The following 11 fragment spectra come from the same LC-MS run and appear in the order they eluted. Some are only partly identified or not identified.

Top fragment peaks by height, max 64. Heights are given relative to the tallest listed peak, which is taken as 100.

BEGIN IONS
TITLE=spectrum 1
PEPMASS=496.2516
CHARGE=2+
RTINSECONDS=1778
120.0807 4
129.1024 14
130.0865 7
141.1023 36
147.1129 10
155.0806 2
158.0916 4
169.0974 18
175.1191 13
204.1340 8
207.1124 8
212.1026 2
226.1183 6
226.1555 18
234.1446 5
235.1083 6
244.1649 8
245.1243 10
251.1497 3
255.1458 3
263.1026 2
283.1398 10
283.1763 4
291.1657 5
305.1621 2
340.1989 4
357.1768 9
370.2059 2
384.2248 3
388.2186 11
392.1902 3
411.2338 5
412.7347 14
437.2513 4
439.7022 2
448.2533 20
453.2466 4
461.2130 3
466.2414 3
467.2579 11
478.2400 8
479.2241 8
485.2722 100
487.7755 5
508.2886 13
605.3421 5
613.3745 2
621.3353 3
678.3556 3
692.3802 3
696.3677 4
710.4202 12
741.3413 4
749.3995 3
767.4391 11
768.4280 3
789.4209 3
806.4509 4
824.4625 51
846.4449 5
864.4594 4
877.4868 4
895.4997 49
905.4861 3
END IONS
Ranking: unassigned
Neutral mass: 990.489 Da

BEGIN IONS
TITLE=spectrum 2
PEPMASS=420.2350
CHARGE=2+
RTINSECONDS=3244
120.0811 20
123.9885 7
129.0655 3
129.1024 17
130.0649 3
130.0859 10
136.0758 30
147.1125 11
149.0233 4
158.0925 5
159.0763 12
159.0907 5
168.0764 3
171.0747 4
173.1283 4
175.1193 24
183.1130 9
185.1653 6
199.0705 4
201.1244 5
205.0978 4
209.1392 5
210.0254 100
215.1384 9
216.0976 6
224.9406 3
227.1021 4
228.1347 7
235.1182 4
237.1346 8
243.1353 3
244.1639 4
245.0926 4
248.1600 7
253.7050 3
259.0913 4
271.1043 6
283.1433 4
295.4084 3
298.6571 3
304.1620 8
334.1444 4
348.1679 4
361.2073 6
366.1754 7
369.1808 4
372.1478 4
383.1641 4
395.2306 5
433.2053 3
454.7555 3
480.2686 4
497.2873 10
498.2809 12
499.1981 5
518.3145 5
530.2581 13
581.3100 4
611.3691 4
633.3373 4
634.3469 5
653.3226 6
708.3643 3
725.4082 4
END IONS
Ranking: unassigned
Neutral mass: 838.455 Da

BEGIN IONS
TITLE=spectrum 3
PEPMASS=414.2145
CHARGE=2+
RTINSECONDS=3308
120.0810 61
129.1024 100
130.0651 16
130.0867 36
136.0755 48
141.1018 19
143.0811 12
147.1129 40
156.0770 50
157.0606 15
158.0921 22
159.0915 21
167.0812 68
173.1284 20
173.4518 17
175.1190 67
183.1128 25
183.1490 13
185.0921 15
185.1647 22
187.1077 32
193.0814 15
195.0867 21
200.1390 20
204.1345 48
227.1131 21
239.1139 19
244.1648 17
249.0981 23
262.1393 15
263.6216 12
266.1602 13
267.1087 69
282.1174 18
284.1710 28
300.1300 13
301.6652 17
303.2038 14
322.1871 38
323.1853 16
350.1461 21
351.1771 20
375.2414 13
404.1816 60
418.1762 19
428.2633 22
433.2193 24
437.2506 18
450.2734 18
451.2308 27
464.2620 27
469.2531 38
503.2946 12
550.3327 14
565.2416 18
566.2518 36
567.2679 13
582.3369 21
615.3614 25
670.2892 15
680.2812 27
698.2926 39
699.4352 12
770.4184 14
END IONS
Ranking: unidentified
Neutral mass: 826.414 Da

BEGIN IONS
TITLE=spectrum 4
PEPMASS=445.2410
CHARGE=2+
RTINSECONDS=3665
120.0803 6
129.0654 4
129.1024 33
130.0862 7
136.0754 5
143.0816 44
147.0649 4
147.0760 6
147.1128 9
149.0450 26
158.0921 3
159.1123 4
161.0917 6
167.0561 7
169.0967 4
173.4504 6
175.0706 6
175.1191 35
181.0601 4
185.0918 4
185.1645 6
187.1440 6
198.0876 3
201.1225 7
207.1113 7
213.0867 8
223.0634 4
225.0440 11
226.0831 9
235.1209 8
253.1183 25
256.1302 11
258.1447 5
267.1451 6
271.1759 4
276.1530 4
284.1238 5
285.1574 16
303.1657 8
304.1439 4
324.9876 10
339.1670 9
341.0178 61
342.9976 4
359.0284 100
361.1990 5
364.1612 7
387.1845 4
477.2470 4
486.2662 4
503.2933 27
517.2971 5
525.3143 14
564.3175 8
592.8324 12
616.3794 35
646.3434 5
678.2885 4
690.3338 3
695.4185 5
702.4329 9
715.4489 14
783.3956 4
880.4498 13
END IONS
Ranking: no confident match
Neutral mass: 888.467 Da

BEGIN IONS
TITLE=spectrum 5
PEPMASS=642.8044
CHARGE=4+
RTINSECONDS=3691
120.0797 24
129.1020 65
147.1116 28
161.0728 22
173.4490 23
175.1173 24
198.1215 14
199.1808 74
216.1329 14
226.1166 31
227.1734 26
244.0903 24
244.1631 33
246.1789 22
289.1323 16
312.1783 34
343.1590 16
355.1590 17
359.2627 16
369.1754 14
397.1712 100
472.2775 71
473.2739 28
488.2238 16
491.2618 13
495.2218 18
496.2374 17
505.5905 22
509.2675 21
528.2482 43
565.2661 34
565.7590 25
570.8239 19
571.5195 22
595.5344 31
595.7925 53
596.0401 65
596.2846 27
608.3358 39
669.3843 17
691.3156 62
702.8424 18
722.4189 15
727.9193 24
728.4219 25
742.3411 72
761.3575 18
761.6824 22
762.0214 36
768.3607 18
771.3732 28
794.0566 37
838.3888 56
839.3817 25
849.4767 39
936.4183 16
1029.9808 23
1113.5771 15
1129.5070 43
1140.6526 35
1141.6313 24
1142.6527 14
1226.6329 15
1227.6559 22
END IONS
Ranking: no peptide assigned
Neutral mass: 2567.188 Da

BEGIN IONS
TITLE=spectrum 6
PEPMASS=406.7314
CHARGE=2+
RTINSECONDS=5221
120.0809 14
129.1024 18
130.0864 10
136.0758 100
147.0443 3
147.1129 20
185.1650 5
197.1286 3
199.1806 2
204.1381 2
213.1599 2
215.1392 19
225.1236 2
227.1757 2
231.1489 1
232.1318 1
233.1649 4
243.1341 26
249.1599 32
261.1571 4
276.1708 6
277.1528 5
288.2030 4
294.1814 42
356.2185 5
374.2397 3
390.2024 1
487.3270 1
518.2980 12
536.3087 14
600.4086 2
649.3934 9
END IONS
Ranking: not identified
Neutral mass: 811.448 Da

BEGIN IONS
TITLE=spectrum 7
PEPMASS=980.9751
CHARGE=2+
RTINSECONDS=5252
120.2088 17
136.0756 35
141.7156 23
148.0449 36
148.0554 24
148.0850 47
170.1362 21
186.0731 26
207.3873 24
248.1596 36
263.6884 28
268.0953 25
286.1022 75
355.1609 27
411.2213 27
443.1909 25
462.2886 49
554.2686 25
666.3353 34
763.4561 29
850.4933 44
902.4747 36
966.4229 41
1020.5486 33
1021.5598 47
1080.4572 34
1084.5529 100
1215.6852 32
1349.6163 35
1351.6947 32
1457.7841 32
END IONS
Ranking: no reliable match
Neutral mass: 1959.936 Da

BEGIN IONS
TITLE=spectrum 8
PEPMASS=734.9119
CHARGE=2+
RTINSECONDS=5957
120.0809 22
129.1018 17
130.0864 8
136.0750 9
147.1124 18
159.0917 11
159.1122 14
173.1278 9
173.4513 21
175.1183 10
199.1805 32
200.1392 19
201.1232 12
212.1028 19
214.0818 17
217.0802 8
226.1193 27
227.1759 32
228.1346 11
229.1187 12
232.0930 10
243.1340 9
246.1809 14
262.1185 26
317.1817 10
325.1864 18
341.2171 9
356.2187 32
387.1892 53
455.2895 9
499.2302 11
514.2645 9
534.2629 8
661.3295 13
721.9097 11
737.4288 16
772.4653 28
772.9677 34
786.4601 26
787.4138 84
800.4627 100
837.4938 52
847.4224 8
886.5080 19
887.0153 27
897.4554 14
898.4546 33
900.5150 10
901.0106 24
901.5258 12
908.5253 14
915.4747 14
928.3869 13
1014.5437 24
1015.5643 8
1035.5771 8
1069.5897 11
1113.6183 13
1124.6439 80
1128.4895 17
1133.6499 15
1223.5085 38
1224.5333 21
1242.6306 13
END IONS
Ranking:
1. LLEVVQPC(cam)LQAAK	0.90
Modified residues: carbamidomethylation on C8
Backbone bonds with an ion: 6 of 12
Protein's organism: Homo sapiens
Neutral mass: 1467.809 Da
Annotation: 787.4138 (y7), 898.4546 (y8-17), 356.2187 (b3), 199.1805 (a2), 227.1759 (b2), 1014.5437 (y9), 200.1392 (y2-18), 325.1864 (int VQP), 147.1124 (y1), 129.1018 (y1-18), 915.4747 (y8), 1113.6183 (y10), 201.1232 (y2-17), 455.2895 (b4), 130.0864 (y1-17)

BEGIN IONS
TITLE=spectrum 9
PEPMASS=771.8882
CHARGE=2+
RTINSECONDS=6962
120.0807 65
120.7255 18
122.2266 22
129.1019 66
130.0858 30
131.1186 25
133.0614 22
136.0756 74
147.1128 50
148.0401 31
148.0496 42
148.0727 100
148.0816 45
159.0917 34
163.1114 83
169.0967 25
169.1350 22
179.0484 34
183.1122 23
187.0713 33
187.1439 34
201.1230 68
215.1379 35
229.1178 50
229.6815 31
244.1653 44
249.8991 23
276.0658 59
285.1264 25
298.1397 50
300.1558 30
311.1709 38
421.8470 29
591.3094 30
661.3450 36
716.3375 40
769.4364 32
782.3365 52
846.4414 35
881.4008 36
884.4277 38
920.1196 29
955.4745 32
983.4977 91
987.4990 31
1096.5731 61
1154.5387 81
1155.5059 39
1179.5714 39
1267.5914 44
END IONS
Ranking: unidentified
Neutral mass: 1541.762 Da

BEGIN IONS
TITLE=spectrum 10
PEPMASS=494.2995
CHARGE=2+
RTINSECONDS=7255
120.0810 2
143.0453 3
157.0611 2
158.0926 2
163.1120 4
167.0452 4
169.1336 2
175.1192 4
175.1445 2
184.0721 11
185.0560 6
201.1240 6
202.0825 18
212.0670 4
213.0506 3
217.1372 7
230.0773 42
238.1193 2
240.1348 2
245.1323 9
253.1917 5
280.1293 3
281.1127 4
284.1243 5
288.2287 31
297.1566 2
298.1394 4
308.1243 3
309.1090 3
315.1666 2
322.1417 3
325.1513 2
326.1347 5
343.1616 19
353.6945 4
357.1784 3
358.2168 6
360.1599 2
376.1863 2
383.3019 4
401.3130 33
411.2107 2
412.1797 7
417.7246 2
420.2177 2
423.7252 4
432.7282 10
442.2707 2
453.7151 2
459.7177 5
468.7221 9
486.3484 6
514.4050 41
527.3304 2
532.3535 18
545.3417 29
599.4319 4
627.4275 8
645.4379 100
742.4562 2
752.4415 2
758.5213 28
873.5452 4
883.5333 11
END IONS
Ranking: unknown
Neutral mass: 986.584 Da

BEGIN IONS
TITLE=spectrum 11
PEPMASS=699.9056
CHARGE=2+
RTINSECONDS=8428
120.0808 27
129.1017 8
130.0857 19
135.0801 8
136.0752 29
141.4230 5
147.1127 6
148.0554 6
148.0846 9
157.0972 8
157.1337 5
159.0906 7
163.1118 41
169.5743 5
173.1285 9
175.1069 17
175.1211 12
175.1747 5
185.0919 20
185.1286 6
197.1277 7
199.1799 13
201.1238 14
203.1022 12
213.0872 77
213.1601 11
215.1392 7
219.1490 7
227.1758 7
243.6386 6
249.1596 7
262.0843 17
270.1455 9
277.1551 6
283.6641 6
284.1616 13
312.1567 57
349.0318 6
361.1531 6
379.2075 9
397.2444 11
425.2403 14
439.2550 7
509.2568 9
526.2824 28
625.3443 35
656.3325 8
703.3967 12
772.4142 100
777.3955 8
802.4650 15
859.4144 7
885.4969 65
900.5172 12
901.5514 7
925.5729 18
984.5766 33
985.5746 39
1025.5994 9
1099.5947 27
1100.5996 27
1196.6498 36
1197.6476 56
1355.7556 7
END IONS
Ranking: not identified
Neutral mass: 1397.797 Da
Seems to contain ions of: TTPDVIFVFGFR, charge 2, m/z 699.87; its peaks: 203.1022 (b2), 379.2075 (y3), 625.3443 (y5), 772.4142 (y6), 885.4969 (y7), 1099.5947 (y9), 1196.6498 (y10)

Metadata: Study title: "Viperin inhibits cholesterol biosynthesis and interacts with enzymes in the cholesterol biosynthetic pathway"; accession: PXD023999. The sample originates from Homo sapiens. The study asks how the antiviral protein viperin affects cholesterol biosynthesis and which proteins it binds. FLAG-tagged viperin or empty vector was expressed in HEK293T cells, and anti-FLAG immunoprecipitates were analysed by label-free proteomics in triplicate to define the viperin interactome. Peptides were generated by digestion with trypsin. Mass spectrometer Orbitrap Fusion, fragmentation HCD.